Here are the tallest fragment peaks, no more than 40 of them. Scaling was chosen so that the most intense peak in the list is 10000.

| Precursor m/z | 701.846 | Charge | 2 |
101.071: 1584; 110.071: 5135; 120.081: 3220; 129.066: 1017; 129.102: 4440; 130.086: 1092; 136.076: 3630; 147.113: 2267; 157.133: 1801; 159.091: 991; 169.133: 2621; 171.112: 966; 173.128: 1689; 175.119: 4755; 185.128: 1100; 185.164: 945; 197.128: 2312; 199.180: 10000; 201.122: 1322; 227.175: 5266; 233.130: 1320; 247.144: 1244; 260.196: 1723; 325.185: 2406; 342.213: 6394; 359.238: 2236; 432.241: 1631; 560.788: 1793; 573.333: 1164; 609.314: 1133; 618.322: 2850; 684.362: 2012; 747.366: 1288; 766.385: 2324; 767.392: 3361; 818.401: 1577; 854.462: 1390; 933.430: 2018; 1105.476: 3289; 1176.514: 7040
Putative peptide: LLAGDDAEWGDLK
Confidence: 0.99
Other candidates: none close
PTMs: none
Bond coverage: 9 of 12
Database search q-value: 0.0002
Protein: Low-density lipoprotein receptor-related protein 4 (Lrp4, Q8VI56)
Measured neutral mass: 1401.677 Da
Order taken from the database: G4-D5, G10-D11
Peak labels: 129.102 y1-H2O, 130.086 y1-NH3, 147.113 y1, 159.091 immonium W, 199.180 a2, 227.175 b2, 260.196 y2, 432.241 y4, 618.322 y5, 747.366 y6, 818.401 y7, 933.430 y8, 1105.476 y10, 1176.514 y11

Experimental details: The study's record names Mus musculus and Rattus norvegicus. Sample conditions: material: brain membrane fraction; treatment: none (input membranes); method: Q Exactive HF-X, HCD top25. For digestion, trypsin was used. Frag. method: HCD.